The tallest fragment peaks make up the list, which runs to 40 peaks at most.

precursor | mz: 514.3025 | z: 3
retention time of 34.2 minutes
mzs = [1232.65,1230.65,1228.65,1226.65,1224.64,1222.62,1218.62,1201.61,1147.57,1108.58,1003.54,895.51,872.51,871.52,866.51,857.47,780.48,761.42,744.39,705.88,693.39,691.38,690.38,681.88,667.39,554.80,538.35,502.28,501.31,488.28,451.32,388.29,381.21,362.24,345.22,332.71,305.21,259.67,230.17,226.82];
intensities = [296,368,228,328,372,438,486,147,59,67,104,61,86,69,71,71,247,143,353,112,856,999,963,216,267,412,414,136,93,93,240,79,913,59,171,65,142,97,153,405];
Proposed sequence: [+304.2071]-GRQDIESK[+304.2071]
Probability: 99%
Lower-ranked matches: none found
Modifications: a TMTpro tag on the N-terminus and a TMTpro tag on K8
Theoretical neutral mass: 1539.8866 Da
Precursor mass error: -0.6 ppm
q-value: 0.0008
Organism: Bdellovibrio bacteriovorus
Measured neutral mass: 1539.886 Da
Annotation:
ion	m/z
b2++	259.67
cleaved tag	305.21
b1	362.24
b4++	381.21
y1	451.32
b2-NH3	501.31
b6++	502.28
y2	538.35
y3	667.39
b4-NH3	744.39
b4	761.42
y4	780.48
b5-NH3	857.47
y5	895.51
b6	1003.54

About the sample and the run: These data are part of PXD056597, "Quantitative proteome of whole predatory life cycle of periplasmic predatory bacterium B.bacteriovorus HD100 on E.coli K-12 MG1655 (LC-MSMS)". The sample analysed here came from Bdellovibrio bacteriovorus HD100. The sample: strain: HD100 and K-12 MG1655; material: cell pellet; genotype: wild type; medium: Ca/HEPES buffer. The sample was digested using trypsin. Acquisition was done on Orbitrap Fusion Lumos.